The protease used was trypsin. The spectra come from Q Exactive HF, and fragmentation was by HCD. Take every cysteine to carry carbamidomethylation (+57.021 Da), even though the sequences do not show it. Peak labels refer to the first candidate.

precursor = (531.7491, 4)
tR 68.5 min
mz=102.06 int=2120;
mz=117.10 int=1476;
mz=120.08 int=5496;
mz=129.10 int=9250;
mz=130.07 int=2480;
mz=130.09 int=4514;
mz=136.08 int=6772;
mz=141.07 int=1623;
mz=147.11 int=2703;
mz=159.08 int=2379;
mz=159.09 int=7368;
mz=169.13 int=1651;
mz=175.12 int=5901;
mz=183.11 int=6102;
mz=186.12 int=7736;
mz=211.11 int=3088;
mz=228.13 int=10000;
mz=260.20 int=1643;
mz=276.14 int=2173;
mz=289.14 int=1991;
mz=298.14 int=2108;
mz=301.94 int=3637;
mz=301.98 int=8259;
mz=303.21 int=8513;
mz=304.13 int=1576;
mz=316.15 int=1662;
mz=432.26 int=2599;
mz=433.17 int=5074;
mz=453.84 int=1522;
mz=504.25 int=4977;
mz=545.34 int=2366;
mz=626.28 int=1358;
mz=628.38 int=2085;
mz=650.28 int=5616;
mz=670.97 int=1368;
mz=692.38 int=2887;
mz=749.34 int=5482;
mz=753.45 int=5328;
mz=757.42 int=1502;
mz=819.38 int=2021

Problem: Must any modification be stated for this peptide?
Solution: Yes, the peptide bears oxidation on M12.

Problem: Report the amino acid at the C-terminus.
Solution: R (arginine).

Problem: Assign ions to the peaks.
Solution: 228.13 = b2; 303.21 = y2; 159.09 = imm(W); 175.12 = y1; 504.25 = y7^2+; 211.11 = b2-NH3; 692.38 = y5; 432.26 = y3; 545.34 = y4; 102.06 = imm(E); 628.38 = y5-CH4SO; 819.38 = y12^2+; 757.42 = y6-CH4SO; 670.97 = y15^3+

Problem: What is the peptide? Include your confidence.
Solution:
- LNVCKEEEDWEM[+15.9949]IEKR | 99%

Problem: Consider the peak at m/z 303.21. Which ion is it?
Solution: That's y2 at m/z 303.21, in other words the last 2 residues (KR), charge 1+.